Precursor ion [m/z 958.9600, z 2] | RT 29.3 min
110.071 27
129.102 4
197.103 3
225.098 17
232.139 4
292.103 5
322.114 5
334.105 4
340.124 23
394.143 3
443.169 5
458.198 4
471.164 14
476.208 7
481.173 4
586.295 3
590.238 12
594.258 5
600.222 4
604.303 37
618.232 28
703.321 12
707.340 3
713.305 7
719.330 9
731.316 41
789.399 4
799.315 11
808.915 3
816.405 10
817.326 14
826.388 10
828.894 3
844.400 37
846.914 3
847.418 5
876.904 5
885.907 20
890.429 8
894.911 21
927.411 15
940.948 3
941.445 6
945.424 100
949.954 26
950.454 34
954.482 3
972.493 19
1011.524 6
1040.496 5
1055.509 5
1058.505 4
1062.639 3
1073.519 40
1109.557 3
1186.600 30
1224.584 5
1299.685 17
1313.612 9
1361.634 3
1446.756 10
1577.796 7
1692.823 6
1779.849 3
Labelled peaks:
y5: 604.303
y6: 719.330
y8: 945.424
y9: 1073.519
y10: 1186.600
y11: 1299.685
y12: 1446.756
y13: 1577.796
y13²⁺: 789.399
y14: 1692.823
y14²⁺: 846.914
y15: 1779.849
y15²⁺: 890.429
b2: 225.098
b3: 340.124
b4: 471.164
b5: 618.232
b6: 731.316
b7: 844.400
b8: 972.493
b11: 1313.612
b15²⁺: 885.907
y1-H2O: 129.102
y5-H2O: 586.295
y8-H2O: 927.411
y9-H2O: 1055.509
b3-H2O: 322.114
b5-H2O: 600.222
b6-H2O: 713.305
b7-H2O: 826.388
b8-H2O: 954.482
b15-H2O²⁺: 876.904
a2: 197.103
a4: 443.169
a5: 590.238
a6: 703.321
a7: 816.405
precursor-H2O²⁺: 949.954
precursor-NH3²⁺: 950.454
SDM internal: 334.105
DMF internal: 394.143
EDGR internal: 458.198
SDMF internal: 481.173
imm(H): 110.071
y14²⁺ 13C: 847.418
Top candidate: HSDMFLLKPEDGREDK
Estimated probability: 99%
PTMs: none; Molecular formula: C82H129N23O28S; Explained intensity: 86%; Protein: Kelch domain-containing protein 4 (KLHDC4, Q8TBB5); Organism: Homo sapiens

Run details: Sample species: Homo sapiens. The enzyme used for digestion was trypsin. Ion dissociation was performed by HCD.